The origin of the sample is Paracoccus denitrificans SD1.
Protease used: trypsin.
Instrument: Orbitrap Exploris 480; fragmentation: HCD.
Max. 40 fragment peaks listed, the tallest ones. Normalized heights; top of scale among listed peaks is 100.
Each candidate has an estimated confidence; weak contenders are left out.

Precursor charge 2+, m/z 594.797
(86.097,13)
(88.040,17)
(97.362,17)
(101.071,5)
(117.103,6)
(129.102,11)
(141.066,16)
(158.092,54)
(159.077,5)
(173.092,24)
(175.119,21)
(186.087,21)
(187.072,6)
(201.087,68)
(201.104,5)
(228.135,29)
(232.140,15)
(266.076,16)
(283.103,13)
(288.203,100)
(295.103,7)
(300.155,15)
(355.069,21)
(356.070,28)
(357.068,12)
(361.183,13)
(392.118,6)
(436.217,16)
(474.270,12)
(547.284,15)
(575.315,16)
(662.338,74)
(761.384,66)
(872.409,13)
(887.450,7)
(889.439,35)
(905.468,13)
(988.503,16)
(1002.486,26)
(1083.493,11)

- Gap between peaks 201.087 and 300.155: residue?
  Difference 99.068, in line with valine (V) (residue mass 99.068).

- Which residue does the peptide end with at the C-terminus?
  Arginine, i.e. R.

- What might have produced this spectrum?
  AEVQVDSVEGR (prob. 99%)

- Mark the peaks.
  88.040 (D immonium) | 101.071 (Q immonium) | 158.092 (y1-NH3) | 159.077 (int(EG-CO)) | 173.092 (a2) | 175.119 (y1) | 187.072 (int(EG)) | 201.087 (b2) | 228.135 (int(VQ)) | 232.140 (y2) | 300.155 (b3) | 361.183 (y3) | 436.217 (y8-H2O²⁺) | 547.284 (y5) | 761.384 (y7) | 872.409 (y8-NH3) | 889.439 (y8) | 988.503 (y9)

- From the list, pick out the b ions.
  b2 and b3.

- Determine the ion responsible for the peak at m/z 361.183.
  The ion at m/z 361.183 is y3, corresponding to the last 3 residues (EGR), charge 1+.

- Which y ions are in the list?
  y1, y2, y3, y5, y7, y8 and y9.